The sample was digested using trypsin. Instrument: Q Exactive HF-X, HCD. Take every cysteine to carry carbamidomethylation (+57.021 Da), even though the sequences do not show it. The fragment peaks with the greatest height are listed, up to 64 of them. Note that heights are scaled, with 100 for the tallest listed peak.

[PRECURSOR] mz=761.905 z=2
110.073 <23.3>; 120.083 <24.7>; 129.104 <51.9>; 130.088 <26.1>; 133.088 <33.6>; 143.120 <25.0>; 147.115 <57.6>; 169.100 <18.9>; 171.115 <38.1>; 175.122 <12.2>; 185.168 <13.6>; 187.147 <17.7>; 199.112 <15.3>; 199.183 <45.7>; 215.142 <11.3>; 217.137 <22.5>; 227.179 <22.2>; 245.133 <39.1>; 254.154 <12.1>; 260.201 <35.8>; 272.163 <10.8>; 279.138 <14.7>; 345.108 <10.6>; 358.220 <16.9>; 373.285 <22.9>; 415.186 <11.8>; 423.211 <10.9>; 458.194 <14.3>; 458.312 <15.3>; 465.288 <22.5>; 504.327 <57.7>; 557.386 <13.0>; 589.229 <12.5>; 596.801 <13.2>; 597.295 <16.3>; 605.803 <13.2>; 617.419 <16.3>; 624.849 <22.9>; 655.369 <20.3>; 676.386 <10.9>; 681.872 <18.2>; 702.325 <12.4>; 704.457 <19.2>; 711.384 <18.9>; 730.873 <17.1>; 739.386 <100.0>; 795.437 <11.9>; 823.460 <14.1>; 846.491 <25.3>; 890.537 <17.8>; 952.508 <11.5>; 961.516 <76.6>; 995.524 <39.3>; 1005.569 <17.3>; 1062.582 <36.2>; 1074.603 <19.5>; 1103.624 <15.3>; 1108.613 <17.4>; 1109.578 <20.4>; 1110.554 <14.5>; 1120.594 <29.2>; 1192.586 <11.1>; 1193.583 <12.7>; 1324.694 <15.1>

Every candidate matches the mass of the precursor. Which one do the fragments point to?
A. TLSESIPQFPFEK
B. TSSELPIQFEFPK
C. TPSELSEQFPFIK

The answer is C. Matched b and y fragment ions: 2 for A, 1 for B and 7 for C.

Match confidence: 0.99
Fragment annotation: {"y4": 504.327, "y1": 147.115, "y1-H2O": 129.104, "y8": 995.524, "a2": 171.115, "y2": 260.201, "y1-NH3": 130.088, "immonium F": 120.083, "y12²⁺": 711.384, "y9": 1108.613, "int PFI": 358.220, "b6-H2O": 597.295, "b2": 199.112, "y11": 1324.694, "b4": 415.186}